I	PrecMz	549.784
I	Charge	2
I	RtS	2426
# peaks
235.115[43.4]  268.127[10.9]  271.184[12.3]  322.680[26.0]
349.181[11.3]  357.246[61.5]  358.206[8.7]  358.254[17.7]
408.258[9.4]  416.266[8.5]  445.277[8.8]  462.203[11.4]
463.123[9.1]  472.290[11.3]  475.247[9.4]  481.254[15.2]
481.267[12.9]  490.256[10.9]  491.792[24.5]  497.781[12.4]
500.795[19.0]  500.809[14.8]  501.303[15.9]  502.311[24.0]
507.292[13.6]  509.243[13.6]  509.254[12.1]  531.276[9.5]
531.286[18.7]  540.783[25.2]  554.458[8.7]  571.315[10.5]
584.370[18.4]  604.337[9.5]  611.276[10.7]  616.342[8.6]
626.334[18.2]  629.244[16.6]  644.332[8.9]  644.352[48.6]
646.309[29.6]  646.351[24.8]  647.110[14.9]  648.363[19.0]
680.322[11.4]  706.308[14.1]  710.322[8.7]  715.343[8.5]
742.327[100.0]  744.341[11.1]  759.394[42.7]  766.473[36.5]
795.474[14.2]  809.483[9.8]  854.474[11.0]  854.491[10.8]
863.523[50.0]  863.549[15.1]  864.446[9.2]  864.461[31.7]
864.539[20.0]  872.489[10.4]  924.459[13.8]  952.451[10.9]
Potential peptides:
1) HPS[+79.9663]LGGLPIK, confident
Mods: phosphorylation on S3; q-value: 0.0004; From protein: Phospholipid-transporting ATPase VD (ATP10D, Q9P241); Location: 611-620; Observed mass: 1097.553 Da
Assigned peaks: [(742.327, "b7"), (357.246, "y3"), (863.523, "y9-H3PO4"), (644.352, "b7-H3PO4"), (235.115, "b2"), (766.473, "y8-H3PO4"), (864.461, "y8"), (322.680, "b7-H3PO4 2+"), (540.783, "parent-H2O 2+"), (500.795, "parent-H3PO4 2+"), (584.370, "y6"), (629.244, "b6"), (481.254, "y9 2+"), (924.459, "a9"), (952.451, "b9"), (854.491, "b9-H3PO4"), (531.276, "b6-H3PO4")]

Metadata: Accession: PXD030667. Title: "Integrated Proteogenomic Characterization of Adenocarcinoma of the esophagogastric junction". Source species: Homo sapiens. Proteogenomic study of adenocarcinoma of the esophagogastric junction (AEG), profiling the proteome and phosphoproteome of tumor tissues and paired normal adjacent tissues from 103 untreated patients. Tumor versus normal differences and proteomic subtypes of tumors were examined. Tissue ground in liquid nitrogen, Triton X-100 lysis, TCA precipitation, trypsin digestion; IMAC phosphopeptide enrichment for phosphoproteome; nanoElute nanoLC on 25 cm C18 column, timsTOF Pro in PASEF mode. Digested with trypsin.